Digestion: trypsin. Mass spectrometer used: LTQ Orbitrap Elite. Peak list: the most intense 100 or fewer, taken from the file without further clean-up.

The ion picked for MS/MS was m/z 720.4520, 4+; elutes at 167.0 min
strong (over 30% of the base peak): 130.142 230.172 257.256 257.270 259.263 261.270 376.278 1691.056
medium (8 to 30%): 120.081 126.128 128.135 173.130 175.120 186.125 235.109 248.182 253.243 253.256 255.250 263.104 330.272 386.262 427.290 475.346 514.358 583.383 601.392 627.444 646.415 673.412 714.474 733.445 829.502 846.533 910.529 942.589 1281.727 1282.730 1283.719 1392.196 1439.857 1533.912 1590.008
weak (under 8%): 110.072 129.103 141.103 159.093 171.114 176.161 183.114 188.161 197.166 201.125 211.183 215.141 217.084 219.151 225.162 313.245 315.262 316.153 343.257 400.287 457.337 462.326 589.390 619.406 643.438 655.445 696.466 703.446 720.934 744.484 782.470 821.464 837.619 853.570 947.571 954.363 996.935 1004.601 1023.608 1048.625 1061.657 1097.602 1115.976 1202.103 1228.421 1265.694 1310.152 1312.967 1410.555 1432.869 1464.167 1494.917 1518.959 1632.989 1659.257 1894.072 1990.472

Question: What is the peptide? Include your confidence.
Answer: {"LGVK[TMT6plex]SIDFVTALK[TMT6plex]TTLSGNVK[TMT6plex]": "high"}

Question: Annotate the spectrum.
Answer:
120.081 imm(F)
126.128 reporter
128.135 reporter
130.142 reporter
171.114 b2
230.172 tag ion
316.153 int SID
376.278 y1
457.337 y2-H2O
475.346 y2
514.358 int GVK[TMT6plex]
589.390 y3
601.392 int GVK[TMT6plex]S
627.444 b4
643.438 int TALK[TMT6plex]
646.415 y4
673.412 int K[TMT6plex]SID
696.466 b5-H2O
703.446 y9++
714.474 b5
733.445 y5
829.502 y6-NH3
846.533 y6
942.589 b7
947.571 y7
1048.625 y8
1518.959 y10
1590.008 y11
1691.056 y12

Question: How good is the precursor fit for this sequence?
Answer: The error is +9.6 ppm, given a calculated m/z of 720.4451.

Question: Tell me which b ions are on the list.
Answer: b2, b4, b5 and b7.

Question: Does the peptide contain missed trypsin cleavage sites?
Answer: Count: 2. Location: after K4 and K13.